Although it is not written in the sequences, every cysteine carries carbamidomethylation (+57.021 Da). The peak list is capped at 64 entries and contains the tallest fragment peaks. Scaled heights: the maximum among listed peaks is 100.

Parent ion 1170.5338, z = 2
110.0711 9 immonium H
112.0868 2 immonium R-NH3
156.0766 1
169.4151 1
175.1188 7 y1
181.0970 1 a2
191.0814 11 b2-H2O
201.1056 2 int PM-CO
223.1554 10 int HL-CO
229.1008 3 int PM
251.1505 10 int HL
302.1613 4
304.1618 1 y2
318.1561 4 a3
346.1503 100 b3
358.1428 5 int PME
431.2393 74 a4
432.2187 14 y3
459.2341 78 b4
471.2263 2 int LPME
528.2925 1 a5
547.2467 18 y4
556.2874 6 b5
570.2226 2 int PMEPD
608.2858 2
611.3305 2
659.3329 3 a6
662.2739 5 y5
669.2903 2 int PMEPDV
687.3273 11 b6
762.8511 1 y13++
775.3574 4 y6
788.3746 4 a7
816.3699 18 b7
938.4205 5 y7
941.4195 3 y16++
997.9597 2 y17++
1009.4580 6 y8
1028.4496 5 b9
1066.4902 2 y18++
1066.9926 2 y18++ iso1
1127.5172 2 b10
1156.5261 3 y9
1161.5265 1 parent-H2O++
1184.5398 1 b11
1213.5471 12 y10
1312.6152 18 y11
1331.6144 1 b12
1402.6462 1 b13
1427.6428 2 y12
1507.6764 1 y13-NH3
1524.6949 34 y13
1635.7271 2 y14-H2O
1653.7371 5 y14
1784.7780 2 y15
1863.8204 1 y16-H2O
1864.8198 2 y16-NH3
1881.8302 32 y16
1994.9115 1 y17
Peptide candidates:
1. (-17.03)-QPHLPMEPDVGFAYIDDQER 99%
Modified residues: cyclisation to pyroglutamate on the N-terminus; Formula: C104H150N26O34S; Calculated mass: 2339.0528 Da; Precursor mass error: +0.1 ppm; Backbone bonds with an ion: 18 of 19; Neutral mass: 2339.053 Da

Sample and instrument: The peptides result from digestion with trypsin. Instrument used: Orbitrap Exploris 480. Fragmentation used: HCD.